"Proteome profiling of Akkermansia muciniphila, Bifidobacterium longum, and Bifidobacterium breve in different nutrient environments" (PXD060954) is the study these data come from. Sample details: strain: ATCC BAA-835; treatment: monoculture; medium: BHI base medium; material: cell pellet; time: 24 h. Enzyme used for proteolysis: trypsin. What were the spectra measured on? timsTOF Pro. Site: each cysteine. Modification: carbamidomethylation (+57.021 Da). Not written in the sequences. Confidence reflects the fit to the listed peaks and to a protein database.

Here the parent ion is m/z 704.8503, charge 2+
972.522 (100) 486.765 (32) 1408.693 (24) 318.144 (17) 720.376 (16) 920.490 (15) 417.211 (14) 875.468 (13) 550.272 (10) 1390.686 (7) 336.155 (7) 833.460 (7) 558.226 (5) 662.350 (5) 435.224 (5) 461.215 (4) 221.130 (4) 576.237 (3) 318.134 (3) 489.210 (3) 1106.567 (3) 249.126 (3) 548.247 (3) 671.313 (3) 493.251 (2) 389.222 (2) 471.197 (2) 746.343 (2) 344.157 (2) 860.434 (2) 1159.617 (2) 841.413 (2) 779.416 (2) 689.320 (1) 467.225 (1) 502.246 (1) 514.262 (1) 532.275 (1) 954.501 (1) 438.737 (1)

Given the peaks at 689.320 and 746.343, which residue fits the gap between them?
Here the gap is 57.023, a match for glycine (G) with its residue mass of 57.021.

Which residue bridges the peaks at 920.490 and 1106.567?
Delta = 186.077; match: tryptophan (W) (residue mass 186.079).

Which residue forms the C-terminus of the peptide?
R, that is, arginine.

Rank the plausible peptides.
  SGTGWSLGLGGGGFR, 0.99

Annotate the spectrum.
461.215 -> a5, 471.197 -> b5-H2O, 489.210 -> b5, 493.251 -> y5, 548.247 -> a6, 550.272 -> y6, 558.226 -> b6-H2O, 576.237 -> b6, 671.313 -> b7-H2O, 689.320 -> b7, 720.376 -> y8, 746.343 -> b8, 833.460 -> y9, 841.413 -> b9-H2O, 920.490 -> y10, 1106.567 -> y11, 1408.693 -> prec
Likely co-fragmented peptide: TFSVPPGFQSALR/2 at m/z 703.87, with 336.155 -> b3, 435.224 -> b4, 532.275 -> b5, 875.468 -> y8, 972.522 -> y9